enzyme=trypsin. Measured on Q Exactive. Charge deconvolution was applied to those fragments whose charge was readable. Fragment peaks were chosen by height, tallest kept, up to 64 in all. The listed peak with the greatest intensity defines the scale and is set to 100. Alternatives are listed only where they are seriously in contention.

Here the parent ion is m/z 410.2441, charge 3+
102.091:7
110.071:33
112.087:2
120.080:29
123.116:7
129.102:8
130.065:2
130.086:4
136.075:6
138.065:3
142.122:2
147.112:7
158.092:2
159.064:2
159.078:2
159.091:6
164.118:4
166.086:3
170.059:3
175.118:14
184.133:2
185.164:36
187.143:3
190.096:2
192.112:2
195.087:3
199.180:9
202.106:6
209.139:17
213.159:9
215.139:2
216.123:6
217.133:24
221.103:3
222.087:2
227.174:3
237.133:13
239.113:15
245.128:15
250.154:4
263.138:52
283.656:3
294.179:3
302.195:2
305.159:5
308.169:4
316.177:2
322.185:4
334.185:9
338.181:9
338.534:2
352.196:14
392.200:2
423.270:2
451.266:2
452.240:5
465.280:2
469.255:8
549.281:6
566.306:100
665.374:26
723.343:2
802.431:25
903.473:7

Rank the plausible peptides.
VLLTHVPFFR 0.99

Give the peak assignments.
110.07: immonium H | 112.09: immonium R-NH3 | 120.08: immonium F | 158.09: y1-NH3 | 175.12: y1 | 185.16: a2 | 187.14: internal LT-CO | 199.18: internal LL-CO | 209.14: internal HV-CO | 213.16: b2 | 215.14: internal LT | 217.13: internal PF-CO | 221.10: internal TH-H2O | 227.17: internal LL | 237.13: internal HV | 239.11: internal TH | 245.13: internal PF | 283.66: y4 2+ | 305.16: y2-NH3 | 322.19: y2 | 334.19: internal HVP | 338.18: internal THV | 352.20: internal LTH | 451.27: internal LTHV | 452.24: y7 2+ | 465.28: internal LLTH | 469.26: y3 | 549.28: y4-NH3 | 566.31: y4 | 665.37: y5 | 802.43: y6 | 903.47: y7